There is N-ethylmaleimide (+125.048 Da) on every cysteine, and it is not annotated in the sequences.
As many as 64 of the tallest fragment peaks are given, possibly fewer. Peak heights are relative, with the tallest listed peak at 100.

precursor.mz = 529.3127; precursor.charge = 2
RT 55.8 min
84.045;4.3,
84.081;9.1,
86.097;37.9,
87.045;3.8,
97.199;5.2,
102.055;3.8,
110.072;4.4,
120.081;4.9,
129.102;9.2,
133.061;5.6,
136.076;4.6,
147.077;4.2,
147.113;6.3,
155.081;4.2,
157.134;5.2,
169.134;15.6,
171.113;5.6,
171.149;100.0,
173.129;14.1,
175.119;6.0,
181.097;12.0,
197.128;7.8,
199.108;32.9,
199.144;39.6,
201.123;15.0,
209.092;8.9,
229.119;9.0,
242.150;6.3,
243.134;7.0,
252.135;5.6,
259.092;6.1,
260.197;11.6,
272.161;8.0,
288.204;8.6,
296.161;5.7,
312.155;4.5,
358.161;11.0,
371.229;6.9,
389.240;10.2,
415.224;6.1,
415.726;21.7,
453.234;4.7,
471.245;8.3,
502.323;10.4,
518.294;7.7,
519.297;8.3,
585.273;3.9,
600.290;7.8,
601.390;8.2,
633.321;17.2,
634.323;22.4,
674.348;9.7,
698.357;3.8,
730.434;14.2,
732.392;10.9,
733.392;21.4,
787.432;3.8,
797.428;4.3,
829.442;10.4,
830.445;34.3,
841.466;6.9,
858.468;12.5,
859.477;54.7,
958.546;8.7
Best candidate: VVEEVIELK, 0.99
PTMs: none
Formula: C48H84N10O16
Explained intensity: 46%
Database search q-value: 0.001
From protein: Ribosome-binding protein 1 (tcc-1, Q9GRZ9)
Precursor neutral mass: 1056.611 Da
Marked peaks: y1 147.113, y2 260.197, y3 389.240, y4 502.323, y5 601.390, y6 730.434, y7 859.477, y8 958.546, b2 199.144, y1-H2O 129.102, y3-H2O 371.229, y7-H2O 841.466, a2 171.149, internal VEE 358.161, internal EEVI 471.245, imm(E-H2O) 84.045, imm(K-NH3) 84.081, imm(L/I) 86.097, imm(E) 102.055

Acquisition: Taxon: Caenorhabditis elegans. Sample conditions: material: whole worms; genotype: wild type; time: day 5 of adulthood; extract: diGly (K-ε-GG) peptide enrichment; treatment: vector RNAi (control). Enzyme: trypsin. Fragmentation by HCD; spectra measured on Q Exactive HF.